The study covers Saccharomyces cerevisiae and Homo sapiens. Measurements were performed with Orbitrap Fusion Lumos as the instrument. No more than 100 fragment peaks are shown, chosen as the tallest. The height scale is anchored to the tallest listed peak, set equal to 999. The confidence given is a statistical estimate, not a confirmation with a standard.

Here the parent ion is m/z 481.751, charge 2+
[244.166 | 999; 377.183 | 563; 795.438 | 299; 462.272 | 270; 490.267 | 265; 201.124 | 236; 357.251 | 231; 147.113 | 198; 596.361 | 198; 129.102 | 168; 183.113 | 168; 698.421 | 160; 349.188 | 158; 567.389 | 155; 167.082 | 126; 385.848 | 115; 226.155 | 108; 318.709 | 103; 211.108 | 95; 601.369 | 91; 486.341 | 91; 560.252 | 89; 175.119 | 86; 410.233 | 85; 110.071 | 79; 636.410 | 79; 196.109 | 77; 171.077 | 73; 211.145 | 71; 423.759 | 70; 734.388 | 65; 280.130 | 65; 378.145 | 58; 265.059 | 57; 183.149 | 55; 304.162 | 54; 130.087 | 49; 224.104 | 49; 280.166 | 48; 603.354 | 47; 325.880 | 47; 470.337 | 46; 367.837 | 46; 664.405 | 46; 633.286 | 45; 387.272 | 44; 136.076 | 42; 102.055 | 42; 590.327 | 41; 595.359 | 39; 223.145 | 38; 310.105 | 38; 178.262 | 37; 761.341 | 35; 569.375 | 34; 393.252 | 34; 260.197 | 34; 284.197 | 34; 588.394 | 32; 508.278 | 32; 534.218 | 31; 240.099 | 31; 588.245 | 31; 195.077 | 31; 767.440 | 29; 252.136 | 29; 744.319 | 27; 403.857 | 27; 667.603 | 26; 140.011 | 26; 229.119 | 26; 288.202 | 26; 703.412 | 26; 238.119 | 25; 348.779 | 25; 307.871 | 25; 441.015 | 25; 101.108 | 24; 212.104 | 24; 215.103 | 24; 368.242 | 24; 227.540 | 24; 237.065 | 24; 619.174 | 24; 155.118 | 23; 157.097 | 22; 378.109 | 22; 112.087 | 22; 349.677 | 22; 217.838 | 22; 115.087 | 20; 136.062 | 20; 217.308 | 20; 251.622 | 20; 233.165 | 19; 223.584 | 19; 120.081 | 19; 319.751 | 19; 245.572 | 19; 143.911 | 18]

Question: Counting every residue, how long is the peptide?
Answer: 8 residues.

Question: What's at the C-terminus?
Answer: Lysine (K)

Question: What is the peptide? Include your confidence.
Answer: EVS[Phospho]PLLPK (firm, 99%)

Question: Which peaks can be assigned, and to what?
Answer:
m/z 244.166: y2
m/z 201.124: a2
m/z 357.251: y3
m/z 147.113: y1
m/z 129.102: y1-H2O
m/z 567.389: y5
m/z 226.155: y2-H2O
m/z 318.709: y6-H3PO4^2
m/z 211.108: b2-H2O
m/z 636.410: y6-H3PO4
m/z 734.388: y6
m/z 378.145: int(S[Phospho]PL)
m/z 130.087: y1-NH3
m/z 470.337: y4
m/z 102.055: a1
m/z 284.197: y5^2
m/z 508.278: b5-H3PO4
m/z 588.245: b5-H2O
m/z 229.119: b2
m/z 101.108: imm(K)
m/z 368.242: y7-H3PO4^2
m/z 378.109: b3-H2O

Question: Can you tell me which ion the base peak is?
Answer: That peak, m/z 244.166, is y2: the last 2 residues (PK), charge 1+.

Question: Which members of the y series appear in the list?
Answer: y1, y2, y3, y4, y5 and y6.

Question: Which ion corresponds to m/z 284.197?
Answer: At m/z 284.197 the ion is y5^2, which denotes the last 5 residues (PLLPK), charge 2+.